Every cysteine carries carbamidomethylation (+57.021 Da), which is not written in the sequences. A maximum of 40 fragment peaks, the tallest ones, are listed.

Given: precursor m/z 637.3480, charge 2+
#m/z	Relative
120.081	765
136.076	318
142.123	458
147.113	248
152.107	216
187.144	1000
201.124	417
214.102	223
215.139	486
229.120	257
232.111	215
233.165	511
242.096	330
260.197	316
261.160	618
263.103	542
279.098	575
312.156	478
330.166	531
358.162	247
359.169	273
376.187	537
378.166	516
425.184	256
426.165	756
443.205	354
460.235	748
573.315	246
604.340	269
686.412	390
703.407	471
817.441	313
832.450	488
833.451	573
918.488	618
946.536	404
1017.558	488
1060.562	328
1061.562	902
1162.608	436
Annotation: 147.113 y1 | 260.197 y2 | 215.139 b2 | 330.166 b3 | 312.156 b3-18 | 187.144 a2
Top candidate: LTDLEVDDILK
How sure: 90%
Mods: none; Calculated monoisotopic mass: 1272.6813 Da; Mass error: +0.1 ppm; Intensity explained: 17%; Bonds covered: 4 of 10; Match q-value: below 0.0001; Observed mass: 1272.681 Da; Stretches of unproven order: L1-T2, L4-I9

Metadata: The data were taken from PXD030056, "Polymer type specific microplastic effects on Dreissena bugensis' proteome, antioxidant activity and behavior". organism=Dreissena rostriformis bugensis. The sample: material: digestive gland. The proteins were cleaved with trypsin. The measurements were made on Q Exactive HF-X.